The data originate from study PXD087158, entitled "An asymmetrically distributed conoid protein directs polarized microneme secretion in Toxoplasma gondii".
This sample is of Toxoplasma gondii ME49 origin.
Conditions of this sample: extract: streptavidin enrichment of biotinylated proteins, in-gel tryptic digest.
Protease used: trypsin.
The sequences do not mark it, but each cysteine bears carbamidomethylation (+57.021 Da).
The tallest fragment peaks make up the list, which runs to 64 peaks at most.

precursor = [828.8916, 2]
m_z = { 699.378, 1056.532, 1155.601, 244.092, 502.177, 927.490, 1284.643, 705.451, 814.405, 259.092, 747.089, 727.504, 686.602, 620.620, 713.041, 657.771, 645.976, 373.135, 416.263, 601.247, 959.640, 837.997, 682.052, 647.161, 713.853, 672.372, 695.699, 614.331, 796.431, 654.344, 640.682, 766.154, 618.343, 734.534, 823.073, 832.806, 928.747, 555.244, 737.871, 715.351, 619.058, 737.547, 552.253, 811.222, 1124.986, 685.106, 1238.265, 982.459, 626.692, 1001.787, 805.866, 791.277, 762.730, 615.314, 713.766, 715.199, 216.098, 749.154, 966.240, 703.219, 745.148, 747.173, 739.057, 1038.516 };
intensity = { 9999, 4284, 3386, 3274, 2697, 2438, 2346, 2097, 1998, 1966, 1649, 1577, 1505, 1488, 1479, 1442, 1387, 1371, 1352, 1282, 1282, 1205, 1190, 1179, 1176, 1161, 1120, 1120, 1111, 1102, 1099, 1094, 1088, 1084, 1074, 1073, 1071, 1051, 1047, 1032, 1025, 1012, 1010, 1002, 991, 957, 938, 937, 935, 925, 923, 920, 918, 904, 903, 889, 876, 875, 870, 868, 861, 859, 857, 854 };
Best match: NEEEVELDPADLQR (prob. 99%)
PTMs: none
Explained intensity: 39%
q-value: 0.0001
Explained peaks: 216.098 a2 | 244.092 b2 | 373.135 b3 | 416.263 y3 | 502.177 b4 | 601.247 b5 | 699.378 y6 | 814.405 y7 | 927.490 y8 | 1038.516 y9-H2O | 1056.532 y9 | 1155.601 y10 | 1284.643 y11